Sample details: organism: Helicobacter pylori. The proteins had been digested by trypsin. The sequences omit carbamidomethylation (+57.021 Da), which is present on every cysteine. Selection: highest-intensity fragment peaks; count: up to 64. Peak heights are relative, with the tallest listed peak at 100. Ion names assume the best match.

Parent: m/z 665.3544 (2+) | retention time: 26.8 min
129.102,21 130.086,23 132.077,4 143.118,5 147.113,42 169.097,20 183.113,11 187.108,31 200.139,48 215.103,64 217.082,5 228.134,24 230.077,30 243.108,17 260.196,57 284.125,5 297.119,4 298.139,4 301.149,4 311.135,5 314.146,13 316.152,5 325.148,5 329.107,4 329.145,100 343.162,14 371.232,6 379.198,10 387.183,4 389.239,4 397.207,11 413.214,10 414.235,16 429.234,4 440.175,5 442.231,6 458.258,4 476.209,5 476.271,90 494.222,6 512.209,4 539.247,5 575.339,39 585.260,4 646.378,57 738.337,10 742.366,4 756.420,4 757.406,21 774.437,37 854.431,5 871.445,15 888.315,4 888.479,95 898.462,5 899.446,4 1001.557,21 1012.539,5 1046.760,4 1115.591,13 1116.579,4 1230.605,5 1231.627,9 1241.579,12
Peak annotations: y1-18 (129.102); y1-17 (130.086); y1 (147.113); a2 (187.108); internal NL-28 (200.139); b2 (215.103); internal SE (217.082); internal NL (228.134); internal DN (230.077); internal NQ (243.108); y2 (260.196); internal VSE-18 (298.139); a3 (301.149); b3-18 (311.135); internal NQA (314.146); internal VSE (316.152); b3 (329.145); internal DNL (343.162); y3-18 (371.232); y3 (389.239); internal NQAV (413.214); a4 (414.235); internal VSEI (429.234); b4 (442.231); y4-18 (458.258); y4 (476.271); b5-17 (539.247); y5 (575.339); y6 (646.378); b7-17 (738.337); y7-18 (756.420); y7-17 (757.406); y7 (774.437); b8 (854.431); y8-17 (871.445); y8 (888.479); y9 (1001.557)
Likeliest peptide: VDNLNQAVSEIK
ID confidence: confident
Modifications: none; Theoretical neutral mass: 1328.6936 Da; Mass error: +0.5 ppm; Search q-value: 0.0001; Protein match: Cag pathogenicity island protein (cagA, Q9RF16); Position in protein: 785-796; Neutral mass: 1328.694 Da